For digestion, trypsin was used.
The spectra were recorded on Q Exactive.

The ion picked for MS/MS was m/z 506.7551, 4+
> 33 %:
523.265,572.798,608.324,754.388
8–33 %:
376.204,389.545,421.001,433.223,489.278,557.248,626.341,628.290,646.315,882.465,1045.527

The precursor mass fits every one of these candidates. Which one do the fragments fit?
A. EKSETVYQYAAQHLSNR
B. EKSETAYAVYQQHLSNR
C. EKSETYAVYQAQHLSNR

The answer is B, EKSETAYAVYQQHLSNR.

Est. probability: 99%
Assignments:
376.204,y3
433.223,y7-NH3^2
489.278,y4
523.265,y8^2
557.248,b5-H2O
572.798,y9^2
608.324,y10^2
626.341,y5
628.290,b6-H2O
646.315,b6
754.388,y6
882.465,y7
1045.527,y8